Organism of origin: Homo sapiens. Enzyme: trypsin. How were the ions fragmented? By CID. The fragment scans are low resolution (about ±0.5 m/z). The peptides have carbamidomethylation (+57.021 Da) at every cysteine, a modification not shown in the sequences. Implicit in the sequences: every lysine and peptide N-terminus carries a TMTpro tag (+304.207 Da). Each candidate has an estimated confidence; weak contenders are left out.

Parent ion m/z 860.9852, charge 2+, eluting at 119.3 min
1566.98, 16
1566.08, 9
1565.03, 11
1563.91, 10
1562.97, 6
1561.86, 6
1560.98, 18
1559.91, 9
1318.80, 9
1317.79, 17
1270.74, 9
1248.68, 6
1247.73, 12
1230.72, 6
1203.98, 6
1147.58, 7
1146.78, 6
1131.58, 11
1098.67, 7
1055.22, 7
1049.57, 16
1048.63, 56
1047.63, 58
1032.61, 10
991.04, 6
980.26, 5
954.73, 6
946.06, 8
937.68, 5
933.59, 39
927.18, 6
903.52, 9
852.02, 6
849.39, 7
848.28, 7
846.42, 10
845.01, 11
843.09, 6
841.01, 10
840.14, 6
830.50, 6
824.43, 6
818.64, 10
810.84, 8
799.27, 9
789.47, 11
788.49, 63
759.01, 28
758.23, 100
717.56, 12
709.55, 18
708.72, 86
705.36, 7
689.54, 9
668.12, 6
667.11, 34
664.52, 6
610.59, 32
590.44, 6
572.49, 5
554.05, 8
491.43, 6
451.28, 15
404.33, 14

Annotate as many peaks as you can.
- 788.49: y7
- 903.52: y8 +D
- 1032.61: y9 +E
- 1131.58: y10 +V
- 1230.72: y11 +V
- 1317.79: y12 +S
- 404.33: b1 +V
- 491.43: b2 +S
- 590.44: b3 +V
- 689.54: b4 +V
- 818.64: b5 +E
- 933.59: b6 +D
- 1047.63: b8 +GG
- 1247.73: b10 +LS
- 572.49: b3-18
- 852.02: prec-18^2
- 789.47: y7 M+1
- 1248.68: b10 M+1
- 1318.80: y12 M+1

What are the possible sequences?
- VSVVEDGGLSWLR (0.99)